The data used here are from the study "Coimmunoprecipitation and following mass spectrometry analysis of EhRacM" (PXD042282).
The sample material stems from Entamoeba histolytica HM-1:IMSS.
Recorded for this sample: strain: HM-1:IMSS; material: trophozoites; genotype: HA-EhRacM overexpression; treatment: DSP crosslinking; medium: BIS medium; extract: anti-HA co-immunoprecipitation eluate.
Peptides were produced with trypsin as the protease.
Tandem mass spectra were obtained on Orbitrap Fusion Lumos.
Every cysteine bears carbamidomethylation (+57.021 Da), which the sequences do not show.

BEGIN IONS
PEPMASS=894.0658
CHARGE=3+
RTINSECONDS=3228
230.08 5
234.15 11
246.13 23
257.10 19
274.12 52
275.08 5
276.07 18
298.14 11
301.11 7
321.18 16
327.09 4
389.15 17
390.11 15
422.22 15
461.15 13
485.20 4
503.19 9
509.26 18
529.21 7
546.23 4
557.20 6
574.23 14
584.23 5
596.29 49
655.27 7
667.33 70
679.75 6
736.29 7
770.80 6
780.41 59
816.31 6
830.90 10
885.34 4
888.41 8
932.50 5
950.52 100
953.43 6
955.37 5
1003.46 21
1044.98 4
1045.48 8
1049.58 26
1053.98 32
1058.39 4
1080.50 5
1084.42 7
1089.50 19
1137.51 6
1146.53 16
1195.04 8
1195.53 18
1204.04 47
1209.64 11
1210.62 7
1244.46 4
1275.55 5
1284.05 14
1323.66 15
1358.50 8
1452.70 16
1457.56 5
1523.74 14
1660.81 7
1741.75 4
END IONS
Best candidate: LCDNATTEDHAENCVGLLASSTSSK (0.99)
Modifications: only the fixed ones
Molecular formula: C106H174N32O45S2
Intensity explained: 86%
Backbone bonds with an ion: 21 of 24
Protein: EGF-like domain-containing protein (EHI_006980, A0A8U0WPN4)
Precursor neutral mass: 2679.176 Da
Fragment ions: int. DN 230.08, y2 234.15, a2 246.13, b2 274.12, int. NC 275.08, int. CD 276.07, int. DNA 301.11, y3 321.18, b3 389.15, int. CDN 390.11, y4 422.22, int. CDNA 461.15, b4 503.19, y5 509.26, a5 546.23, b5-NH3 557.20, b5 574.23, y6 596.29, y7 667.33, b13^2+ 736.29, y8 780.41, b14^2+ 816.31, y16^2+ 830.90, b16-H2O^2+ 885.34, y17^2+ 888.41, y10-H2O 932.50, y10 950.52, y19^2+ 1003.46, y20-H2O^2+ 1044.98, y20-NH3^2+ 1045.48, y11 1049.58, y20^2+ 1053.98, y21-H2O^2+ 1080.50, y21^2+ 1089.50, y22-H2O^2+ 1137.51, y22^2+ 1146.53, y23-H2O^2+ 1195.04, y23-NH3^2+ 1195.53, y23^2+ 1204.04, y24-NH3^2+ 1275.55, y24^2+ 1284.05, y13 1323.66, y14 1452.70, y15 1523.74